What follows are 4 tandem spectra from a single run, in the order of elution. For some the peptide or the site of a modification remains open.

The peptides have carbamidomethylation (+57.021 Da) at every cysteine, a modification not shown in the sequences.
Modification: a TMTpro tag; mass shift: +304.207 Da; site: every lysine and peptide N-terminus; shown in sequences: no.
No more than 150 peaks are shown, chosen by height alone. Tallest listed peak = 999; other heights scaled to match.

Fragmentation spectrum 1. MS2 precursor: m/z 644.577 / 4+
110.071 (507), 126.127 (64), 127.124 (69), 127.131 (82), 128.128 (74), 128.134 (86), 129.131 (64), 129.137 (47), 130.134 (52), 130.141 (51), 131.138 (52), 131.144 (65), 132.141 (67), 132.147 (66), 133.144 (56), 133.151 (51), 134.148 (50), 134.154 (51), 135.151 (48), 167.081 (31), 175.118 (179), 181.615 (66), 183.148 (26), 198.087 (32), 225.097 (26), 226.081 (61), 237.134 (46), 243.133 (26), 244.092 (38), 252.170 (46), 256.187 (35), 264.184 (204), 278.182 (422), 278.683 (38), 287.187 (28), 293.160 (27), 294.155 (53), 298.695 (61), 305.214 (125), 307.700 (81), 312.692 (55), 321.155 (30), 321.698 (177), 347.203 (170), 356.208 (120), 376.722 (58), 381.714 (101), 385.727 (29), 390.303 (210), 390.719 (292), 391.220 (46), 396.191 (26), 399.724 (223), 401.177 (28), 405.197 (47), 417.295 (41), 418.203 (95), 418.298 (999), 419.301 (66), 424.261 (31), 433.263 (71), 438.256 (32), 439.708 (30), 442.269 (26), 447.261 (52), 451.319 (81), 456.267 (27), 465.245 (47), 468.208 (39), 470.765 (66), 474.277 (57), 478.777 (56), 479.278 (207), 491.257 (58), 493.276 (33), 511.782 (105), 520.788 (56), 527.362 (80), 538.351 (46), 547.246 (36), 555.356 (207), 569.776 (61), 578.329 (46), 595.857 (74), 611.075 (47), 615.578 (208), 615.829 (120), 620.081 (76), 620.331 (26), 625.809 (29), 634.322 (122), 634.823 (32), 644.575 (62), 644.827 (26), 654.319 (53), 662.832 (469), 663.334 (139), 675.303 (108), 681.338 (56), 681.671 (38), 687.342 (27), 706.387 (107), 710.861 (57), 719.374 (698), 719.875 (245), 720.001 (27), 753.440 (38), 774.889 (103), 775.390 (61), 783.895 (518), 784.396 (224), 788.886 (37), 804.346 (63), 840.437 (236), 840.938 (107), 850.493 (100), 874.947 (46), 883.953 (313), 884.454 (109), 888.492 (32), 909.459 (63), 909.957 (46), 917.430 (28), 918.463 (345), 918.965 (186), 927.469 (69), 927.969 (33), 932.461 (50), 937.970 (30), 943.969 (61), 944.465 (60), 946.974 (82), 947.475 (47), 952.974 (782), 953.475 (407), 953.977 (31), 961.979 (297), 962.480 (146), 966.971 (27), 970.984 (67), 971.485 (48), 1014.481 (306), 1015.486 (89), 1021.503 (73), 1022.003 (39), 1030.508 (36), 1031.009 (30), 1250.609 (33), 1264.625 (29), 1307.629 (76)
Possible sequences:
* LHSS[Phospho]SLELGPRPLEQENER - 0.85
* LHS[Phospho]SSLELGPRPLEQENER - 0.10
The fragments leave the site open.
Peak annotations (first sequence): 175.118 is y1 +R | 418.203 is y3 +NE | 547.246 is y4 +E | 675.303 is y5 +Q | 804.346 is y6 +E | 917.430 is y7 +L | 1014.481 is y8 +P | 634.322 is y10(2+) +PR | 662.832 is y11(2+) +G | 719.374 is y12(2+) +L | 783.895 is y13(2+) +E | 840.437 is y14(2+) +L | 883.953 is y15(2+) +S | 720.001 is y18(3+) +HSS[Phospho] | 418.298 is b1 +L | 555.356 is b2 +H | 278.182 is b2(2+) | 321.698 is b3(2+) +S | 405.197 is b4(2+) +S[Phospho] | 569.776 is b7(2+) +SLE | 401.177 is y3-NH3 | 1250.609 is y10-NH3 | 625.809 is y10-NH3(2+) | 1307.629 is y11-NH3 | 654.319 is y11-NH3(2+) | 710.861 is y12-NH3(2+) | 774.889 is y13-H2O(2+) | 874.947 is y15-H2O(2+) | 918.463 is y16-H3PO4(2+) | 961.979 is y17-H3PO4(2+) | 1030.508 is y18-H3PO4(2+) | 312.692 is b3-H2O(2+) | 356.208 is b4-H3PO4(2+) | 396.191 is b4-H2O(2+) | 399.724 is b5-H3PO4(2+) | 439.708 is b5-H2O(2+) | 456.267 is b6-H3PO4(2+) | 520.788 is b7-H3PO4(2+) | 390.303 is a1 | 527.362 is a2 | 620.081 is prec-H3PO4(4+) | 644.575 is prec(4+) | 225.097 is int HS | 226.081 is int EN-H2O | 243.133 is int LE | 244.092 is int EN | 110.071 is imm(H) | 305.214 is intact tag | 126.127 is reporter | 127.124 is reporter | 127.131 is reporter | 128.128 is reporter | 128.134 is reporter | 129.131 is reporter | 129.137 is reporter | 130.134 is reporter | 130.141 is reporter | 131.138 is reporter | 131.144 is reporter | 132.141 is reporter | 132.147 is reporter | 133.144 is reporter | 133.151 is reporter | 134.148 is reporter | 134.154 is reporter | 135.151 is reporter | 278.683 is b2(2+) isotope | 419.301 is b1 isotope | 620.331 is prec-H3PO4(4+) isotope | 634.823 is y10(2+) isotope | 644.827 is prec(4+) isotope | 663.334 is y11(2+) isotope | 719.875 is y12(2+) isotope | 775.390 is y13-H2O(2+) isotope | 784.396 is y13(2+) isotope | 840.938 is y14(2+) isotope | 884.454 is y15(2+) isotope | 918.965 is y16-H3PO4(2+) isotope | 962.480 is y17-H3PO4(2+) isotope | 1015.486 is y8 isotope | 1031.009 is y18-H3PO4(2+) isotope

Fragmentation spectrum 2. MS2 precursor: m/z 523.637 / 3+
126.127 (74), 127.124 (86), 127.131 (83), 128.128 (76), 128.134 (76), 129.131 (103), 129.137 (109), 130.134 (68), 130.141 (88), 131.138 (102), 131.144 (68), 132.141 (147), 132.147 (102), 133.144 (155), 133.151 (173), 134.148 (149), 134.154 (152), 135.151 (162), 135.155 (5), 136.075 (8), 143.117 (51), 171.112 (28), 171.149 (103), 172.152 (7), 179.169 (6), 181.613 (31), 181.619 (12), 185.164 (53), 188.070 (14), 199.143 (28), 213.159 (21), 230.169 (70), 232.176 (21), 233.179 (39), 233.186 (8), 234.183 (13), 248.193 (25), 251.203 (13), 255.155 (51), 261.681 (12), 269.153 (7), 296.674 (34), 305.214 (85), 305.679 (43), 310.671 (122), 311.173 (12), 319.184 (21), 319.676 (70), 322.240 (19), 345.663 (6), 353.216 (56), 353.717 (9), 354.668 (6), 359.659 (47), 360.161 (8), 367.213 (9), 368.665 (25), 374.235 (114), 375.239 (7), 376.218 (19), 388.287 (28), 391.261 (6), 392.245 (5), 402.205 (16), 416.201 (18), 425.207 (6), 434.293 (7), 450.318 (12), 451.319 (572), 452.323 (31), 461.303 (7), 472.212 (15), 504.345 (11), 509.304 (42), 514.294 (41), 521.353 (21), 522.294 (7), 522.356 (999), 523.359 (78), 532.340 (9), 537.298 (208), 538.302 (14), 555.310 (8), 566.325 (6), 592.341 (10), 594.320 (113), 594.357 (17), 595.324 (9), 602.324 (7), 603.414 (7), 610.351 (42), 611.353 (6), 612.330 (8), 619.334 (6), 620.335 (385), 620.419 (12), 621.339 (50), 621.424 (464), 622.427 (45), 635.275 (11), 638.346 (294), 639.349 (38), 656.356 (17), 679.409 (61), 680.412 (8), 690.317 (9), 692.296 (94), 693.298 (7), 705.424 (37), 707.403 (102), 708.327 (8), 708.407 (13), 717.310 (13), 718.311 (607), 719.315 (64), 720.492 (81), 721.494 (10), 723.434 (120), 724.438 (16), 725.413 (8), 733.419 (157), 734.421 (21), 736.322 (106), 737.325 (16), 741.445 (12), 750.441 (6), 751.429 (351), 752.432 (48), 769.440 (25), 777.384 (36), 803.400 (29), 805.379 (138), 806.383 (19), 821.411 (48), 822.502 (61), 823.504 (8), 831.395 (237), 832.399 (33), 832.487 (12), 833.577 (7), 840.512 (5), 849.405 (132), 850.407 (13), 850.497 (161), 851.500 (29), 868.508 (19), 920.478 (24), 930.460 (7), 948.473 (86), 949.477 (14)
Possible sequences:
* S[Phospho]YTLVVAK - 0.99
Peak annotations: 451.319 is y1 +K | 261.681 is y2(2+) +A | 621.424 is y3 +V | 720.492 is y4 +V | 833.577 is y5 +L | 472.212 is b1 +S[Phospho] | 635.275 is b2 +Y | 736.322 is b3 +T | 849.405 is b4 +L | 948.473 is b5 +V | 434.293 is y1-NH3 | 504.345 is y2-H2O | 603.414 is y3-H2O | 537.298 is b2-H3PO4 | 638.346 is b3-H3PO4 | 718.311 is b3-H2O | 751.429 is b4-H3PO4 | 831.395 is b4-H2O | 850.497 is b5-H3PO4 | 930.460 is b5-H2O | 708.327 is a3 | 821.411 is a4 | 920.478 is a5 | 143.117 is int VA-CO | 171.112 is int VA | 171.149 is int VV-CO | 185.164 is int LV-CO | 199.143 is int VV | 213.159 is int LV | 136.075 is imm(Y) | 305.214 is intact tag | 126.127 is reporter | 127.124 is reporter | 127.131 is reporter | 128.128 is reporter | 128.134 is reporter | 129.131 is reporter | 129.137 is reporter | 130.134 is reporter | 130.141 is reporter | 131.138 is reporter | 131.144 is reporter | 132.141 is reporter | 132.147 is reporter | 133.144 is reporter | 133.151 is reporter | 134.148 is reporter | 134.154 is reporter | 135.151 is reporter | 135.155 is reporter | 172.152 is int VV-CO isotope | 452.323 is y1 isotope | 538.302 is b2-H3PO4 isotope | 622.427 is y3 isotope | 639.349 is b3-H3PO4 isotope | 719.315 is b3-H2O isotope | 721.494 is y4 isotope | 737.325 is b3 isotope | 752.432 is b4-H3PO4 isotope | 832.399 is b4-H2O isotope | 850.407 is b4 isotope | 851.500 is b5-H3PO4 isotope | 949.477 is b5 isotope

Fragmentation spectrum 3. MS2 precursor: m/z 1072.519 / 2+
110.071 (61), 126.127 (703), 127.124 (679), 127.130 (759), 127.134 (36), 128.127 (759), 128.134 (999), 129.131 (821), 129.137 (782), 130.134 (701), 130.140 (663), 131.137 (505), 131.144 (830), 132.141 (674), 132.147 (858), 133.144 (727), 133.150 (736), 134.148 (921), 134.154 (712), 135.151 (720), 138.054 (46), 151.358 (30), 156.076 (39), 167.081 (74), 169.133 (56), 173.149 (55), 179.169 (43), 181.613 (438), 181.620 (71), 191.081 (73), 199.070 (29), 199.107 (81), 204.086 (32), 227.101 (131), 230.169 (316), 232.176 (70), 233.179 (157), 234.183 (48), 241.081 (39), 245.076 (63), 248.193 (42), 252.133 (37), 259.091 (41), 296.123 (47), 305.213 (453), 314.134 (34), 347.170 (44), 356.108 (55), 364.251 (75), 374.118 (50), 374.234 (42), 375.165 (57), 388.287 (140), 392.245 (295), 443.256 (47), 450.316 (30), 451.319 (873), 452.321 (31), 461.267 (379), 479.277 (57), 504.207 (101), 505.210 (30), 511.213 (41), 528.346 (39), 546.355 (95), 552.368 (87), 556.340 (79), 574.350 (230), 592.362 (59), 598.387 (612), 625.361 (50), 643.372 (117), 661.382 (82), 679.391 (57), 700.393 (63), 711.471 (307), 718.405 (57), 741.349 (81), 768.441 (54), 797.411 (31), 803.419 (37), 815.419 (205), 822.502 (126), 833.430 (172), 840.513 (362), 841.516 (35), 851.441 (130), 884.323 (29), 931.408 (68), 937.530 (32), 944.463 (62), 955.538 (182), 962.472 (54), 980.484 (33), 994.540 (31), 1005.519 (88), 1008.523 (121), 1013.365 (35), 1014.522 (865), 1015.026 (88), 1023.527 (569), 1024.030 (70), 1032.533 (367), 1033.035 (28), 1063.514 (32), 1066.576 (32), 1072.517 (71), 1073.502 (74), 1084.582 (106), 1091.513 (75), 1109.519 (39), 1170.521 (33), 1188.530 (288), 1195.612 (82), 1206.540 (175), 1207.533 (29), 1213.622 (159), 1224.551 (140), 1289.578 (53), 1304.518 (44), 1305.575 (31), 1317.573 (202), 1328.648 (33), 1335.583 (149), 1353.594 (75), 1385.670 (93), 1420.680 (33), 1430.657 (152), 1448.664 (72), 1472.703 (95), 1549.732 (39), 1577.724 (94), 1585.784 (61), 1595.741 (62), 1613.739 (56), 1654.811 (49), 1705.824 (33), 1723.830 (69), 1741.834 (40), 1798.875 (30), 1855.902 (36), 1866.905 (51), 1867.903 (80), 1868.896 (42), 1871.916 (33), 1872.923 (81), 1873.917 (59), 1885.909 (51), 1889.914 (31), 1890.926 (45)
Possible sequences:
* SS[Phospho]LSGDEEDELFK - 0.65
* SSLS[Phospho]GDEEDELFK - 0.30
The fragments leave the site open.
Peak annotations (first sequence): 451.319 is y1 +K | 598.387 is y2 +F | 711.471 is y3 +L | 840.513 is y4 +E | 955.538 is y5 +D | 1084.582 is y6 +E | 1213.622 is y7 +E | 1328.648 is y8 +D | 1385.670 is y9 +G | 1472.703 is y10 +S | 1585.784 is y11 +L | 392.245 is b1 +S | 931.408 is b6 | 1304.518 is b9 +EED | 822.502 is y4-H2O | 937.530 is y5-H2O | 1066.576 is y6-H2O | 1195.612 is y7-H2O | 1654.811 is y12-H3PO4 | 461.267 is b2-H3PO4 | 574.350 is b3-H3PO4 | 661.382 is b4-H3PO4 | 741.349 is b4-H2O | 718.405 is b5-H3PO4 | 833.430 is b6-H3PO4 | 962.472 is b7-H3PO4 | 1091.513 is b8-H3PO4 | 1206.540 is b9-H3PO4 | 1335.583 is b10-H3PO4 | 1448.664 is b11-H3PO4 | 1595.741 is b12-H3PO4 | 364.251 is a1 | 1023.527 is prec-H3PO4(2+) | 1063.514 is prec-H2O(2+) | 1072.517 is prec(2+) | 241.081 is int EE-H2O | 245.076 is int DE | 259.091 is int EE | 356.108 is int DEE-H2O | 374.118 is int DEE | 305.213 is intact tag | 126.127 is reporter | 127.124 is reporter | 127.130 is reporter | 127.134 is reporter | 128.127 is reporter | 128.134 is reporter | 129.131 is reporter | 129.137 is reporter | 130.134 is reporter | 130.140 is reporter | 131.137 is reporter | 131.144 is reporter | 132.141 is reporter | 132.147 is reporter | 133.144 is reporter | 133.150 is reporter | 134.148 is reporter | 134.154 is reporter | 135.151 is reporter | 452.321 is y1 isotope | 841.516 is y4 isotope | 1024.030 is prec-H3PO4(2+) isotope

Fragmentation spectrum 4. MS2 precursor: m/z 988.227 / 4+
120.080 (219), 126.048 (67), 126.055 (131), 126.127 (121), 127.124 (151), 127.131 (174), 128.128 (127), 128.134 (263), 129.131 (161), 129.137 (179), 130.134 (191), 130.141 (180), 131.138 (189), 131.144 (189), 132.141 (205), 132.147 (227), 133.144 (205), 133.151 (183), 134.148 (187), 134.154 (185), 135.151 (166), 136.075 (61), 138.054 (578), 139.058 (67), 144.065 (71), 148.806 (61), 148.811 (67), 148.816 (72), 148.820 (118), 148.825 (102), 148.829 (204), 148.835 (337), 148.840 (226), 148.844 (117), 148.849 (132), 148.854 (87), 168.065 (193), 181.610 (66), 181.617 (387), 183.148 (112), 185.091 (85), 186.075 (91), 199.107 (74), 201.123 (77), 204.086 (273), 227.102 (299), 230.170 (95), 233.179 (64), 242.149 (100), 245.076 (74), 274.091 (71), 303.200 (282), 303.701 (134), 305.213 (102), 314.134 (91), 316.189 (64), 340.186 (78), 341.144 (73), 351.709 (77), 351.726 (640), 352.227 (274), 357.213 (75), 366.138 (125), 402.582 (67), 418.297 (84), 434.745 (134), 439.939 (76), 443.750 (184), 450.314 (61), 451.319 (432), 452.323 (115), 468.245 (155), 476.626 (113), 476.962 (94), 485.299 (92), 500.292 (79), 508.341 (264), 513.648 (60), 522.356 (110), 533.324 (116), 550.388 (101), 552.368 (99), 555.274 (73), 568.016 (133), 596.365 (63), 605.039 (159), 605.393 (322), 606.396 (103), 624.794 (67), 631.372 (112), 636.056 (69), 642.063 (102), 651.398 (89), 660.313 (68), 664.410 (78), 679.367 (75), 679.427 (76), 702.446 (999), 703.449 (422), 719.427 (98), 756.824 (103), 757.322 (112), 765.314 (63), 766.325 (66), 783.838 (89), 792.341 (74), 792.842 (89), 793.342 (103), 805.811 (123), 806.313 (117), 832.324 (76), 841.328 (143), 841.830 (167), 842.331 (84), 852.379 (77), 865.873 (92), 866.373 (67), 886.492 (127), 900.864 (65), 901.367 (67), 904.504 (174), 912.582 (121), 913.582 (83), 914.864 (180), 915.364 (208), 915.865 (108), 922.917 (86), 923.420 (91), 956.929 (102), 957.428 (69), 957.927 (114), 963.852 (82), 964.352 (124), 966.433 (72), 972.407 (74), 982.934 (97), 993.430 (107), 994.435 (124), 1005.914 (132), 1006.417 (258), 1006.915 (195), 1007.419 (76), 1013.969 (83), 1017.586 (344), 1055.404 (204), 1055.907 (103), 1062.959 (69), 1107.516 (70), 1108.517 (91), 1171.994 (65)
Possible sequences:
* LDS[Phospho]ETES[Phospho]DHDDAFLSIMSPEIQLPLPPGK - 0.40
* LDS[Phospho]ET[Phospho]ESDHDDAFLSIMSPEIQLPLPPGK - 0.35
* LDSET[Phospho]ES[Phospho]DHDDAFLSIMSPEIQLPLPPGK - 0.20
The fragments leave the site open.
Peak annotations (first sequence): 451.319 is y1 +K | 508.341 is y2 +G | 605.393 is y3 +P | 303.200 is y3(2+) | 702.446 is y4 +P | 351.726 is y4(2+) | 912.582 is y6 +PL | 418.297 is b1 +L | 533.324 is b2 +D | 963.852 is b13(2+) | 805.811 is b11-H3PO4(2+) | 841.328 is b12-H3PO4(2+) | 914.864 is b13-H3PO4(2+) | 314.134 is int SPE | 340.186 is int PEI | 468.245 is int PEIQ | 120.080 is imm(F) | 305.213 is intact tag | 126.127 is reporter | 127.124 is reporter | 127.131 is reporter | 128.128 is reporter | 128.134 is reporter | 129.131 is reporter | 129.137 is reporter | 130.134 is reporter | 130.141 is reporter | 131.138 is reporter | 131.144 is reporter | 132.141 is reporter | 132.147 is reporter | 133.144 is reporter | 133.151 is reporter | 134.148 is reporter | 134.154 is reporter | 135.151 is reporter | 303.701 is y3(2+) isotope | 352.227 is y4(2+) isotope | 452.323 is y1 isotope | 606.396 is y3 isotope | 703.449 is y4 isotope | 806.313 is b11-H3PO4(2+) isotope | 841.830 is b12-H3PO4(2+) isotope | 842.331 is b12-H3PO4(2+) 2nd isotope | 913.582 is y6 isotope | 915.364 is b13-H3PO4(2+) isotope | 915.865 is b13-H3PO4(2+) 2nd isotope | 964.352 is b13(2+) isotope

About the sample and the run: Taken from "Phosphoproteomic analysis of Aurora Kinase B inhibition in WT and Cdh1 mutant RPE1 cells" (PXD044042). The sample originates from Homo sapiens. The study asks how inhibition of Aurora kinase B with barasertib changes protein phosphorylation in wild-type and Cdh1 mutant RPE1 cells. Conditions were multiplexed with TMT16 labelling, and phosphopeptides were enriched and analysed; both runs hold the pooled labelled mix. Conditions of this sample: strain: RPE1; material: cells; tmt mix: wild type and Cdh1 mutant, barasertib and untreated. Proteolysis was carried out with trypsin. Spectra from Orbitrap Eclipse, fragmentation method HCD.